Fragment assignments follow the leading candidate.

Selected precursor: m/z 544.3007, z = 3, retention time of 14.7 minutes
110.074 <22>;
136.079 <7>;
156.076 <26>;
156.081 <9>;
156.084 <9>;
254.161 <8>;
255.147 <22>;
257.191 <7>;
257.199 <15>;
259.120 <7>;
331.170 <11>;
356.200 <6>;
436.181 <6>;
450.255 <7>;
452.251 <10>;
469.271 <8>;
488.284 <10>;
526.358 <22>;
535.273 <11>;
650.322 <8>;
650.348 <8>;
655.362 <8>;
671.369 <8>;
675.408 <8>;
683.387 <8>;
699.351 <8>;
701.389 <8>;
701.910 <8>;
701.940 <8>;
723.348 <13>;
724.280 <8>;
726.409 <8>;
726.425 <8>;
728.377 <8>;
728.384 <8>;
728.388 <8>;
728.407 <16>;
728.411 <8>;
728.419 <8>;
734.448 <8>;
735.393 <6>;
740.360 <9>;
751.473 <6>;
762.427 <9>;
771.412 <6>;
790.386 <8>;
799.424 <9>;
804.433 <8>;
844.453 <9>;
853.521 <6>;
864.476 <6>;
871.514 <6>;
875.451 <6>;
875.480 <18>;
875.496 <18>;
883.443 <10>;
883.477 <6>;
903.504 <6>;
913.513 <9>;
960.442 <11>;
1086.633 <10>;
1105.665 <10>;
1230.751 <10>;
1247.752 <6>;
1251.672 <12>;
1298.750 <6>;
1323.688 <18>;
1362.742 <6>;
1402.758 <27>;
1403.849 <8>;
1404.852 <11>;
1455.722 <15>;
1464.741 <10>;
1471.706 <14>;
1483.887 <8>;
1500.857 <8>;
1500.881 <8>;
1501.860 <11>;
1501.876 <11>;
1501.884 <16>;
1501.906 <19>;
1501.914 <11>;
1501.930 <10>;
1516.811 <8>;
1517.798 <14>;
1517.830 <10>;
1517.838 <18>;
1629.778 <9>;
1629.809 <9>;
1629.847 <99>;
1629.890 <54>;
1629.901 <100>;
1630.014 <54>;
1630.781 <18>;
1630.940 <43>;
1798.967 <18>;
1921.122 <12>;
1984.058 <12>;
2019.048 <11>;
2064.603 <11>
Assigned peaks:
110.074,Imm-H
156.076,y1
255.147,y2
452.251,b8(2+)
469.271,y4
728.388,y7
799.424,y8
875.496,a8
903.504,b8
1402.758,y13
1517.798,y14
Likeliest peptide: IDKKSM[+15.9949]IASTAITVH, probable
PTMs: oxidation on M6
Chemical formula: C70H123N19O23S
Theoretical neutral mass: 1629.8760 Da
Mass error: +2.6 ppm
Explained intensity: 13%
Bonds covered: 7 of 14
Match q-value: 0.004
Protein: CD166 antigen (ALCAM, Q13740)
Species: Homo sapiens
Measured neutral mass: 1629.880 Da
Residues whose order the peaks leave open: K3-I7, S9-A11, I12-T13

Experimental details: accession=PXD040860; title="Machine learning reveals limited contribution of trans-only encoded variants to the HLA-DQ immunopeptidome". The specimen is from Homo sapiens. Experimental condition: run type: fraction series; strain: IHW09043; material: HLA-homozygous B lymphoblastoid cells; medium: RPMI with 15% fetal bovine serum and sodium pyruvate; extract: HLA-DQ-bound peptides (SPVL3 antibody affinity eluate); fraction: RP-HPLC fraction 19. Sample preparation did not include digestion with a protease. The spectra were recorded on TripleTOF 5600.